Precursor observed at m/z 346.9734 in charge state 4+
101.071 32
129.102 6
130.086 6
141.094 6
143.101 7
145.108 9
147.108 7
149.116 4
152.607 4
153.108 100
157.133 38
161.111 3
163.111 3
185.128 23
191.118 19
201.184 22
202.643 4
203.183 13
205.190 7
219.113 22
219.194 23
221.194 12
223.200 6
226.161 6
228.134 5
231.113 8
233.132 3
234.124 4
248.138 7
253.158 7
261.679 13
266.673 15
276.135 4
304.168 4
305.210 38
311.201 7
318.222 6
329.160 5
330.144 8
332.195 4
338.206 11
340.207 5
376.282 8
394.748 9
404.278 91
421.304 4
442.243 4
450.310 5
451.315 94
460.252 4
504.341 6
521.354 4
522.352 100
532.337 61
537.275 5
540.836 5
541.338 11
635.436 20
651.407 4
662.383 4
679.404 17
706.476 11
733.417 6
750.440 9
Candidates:
1. [+304.2054]-VQFALAK[+304.2054] [0.99]
Modified residues: an iTRAQ 8-plex tag on the N-terminus and an iTRAQ 8-plex tag on K7; Elemental formula: C51[13C]14H109N15[15N]2O15; Theoretical neutral mass: 1383.8699 Da; Explained intensity: 64%; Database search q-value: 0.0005; Protein match: Small ribosomal subunit protein uS4 N-terminal domain-containing protein (PTTT1_LOCUS29513, A0A8J9X856); Protein positions: 37-43; Observed mass: 1383.864 Da; Residues the ladder does not order: none
Annotation: [(522.352, "y2"), (451.315, "y1"), (404.278, "b1"), (532.337, "b2"), (305.210, "cleaved tag"), (157.133, "AL-28 internal"), (101.071, "immonium Q"), (185.128, "AL internal"), (219.113, "FA internal"), (635.436, "y3"), (191.118, "FA-28 internal"), (679.404, "b3"), (261.679, "y2(2+)"), (706.476, "y4"), (750.440, "b4"), (376.282, "a1"), (248.138, "QF-28 internal"), (504.341, "a2"), (318.222, "y3(2+)"), (226.161, "y1(2+)"), (733.417, "b4-17"), (332.195, "FAL internal"), (276.135, "QF internal"), (651.407, "a3"), (460.252, "QFAL internal"), (662.383, "b3-17")]

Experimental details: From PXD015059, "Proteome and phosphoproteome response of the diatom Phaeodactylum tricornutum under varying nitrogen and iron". Origin (species): Phaeodactylum tricornutum. The proteins had been digested by trypsin. MS used: LTQ Orbitrap Velos.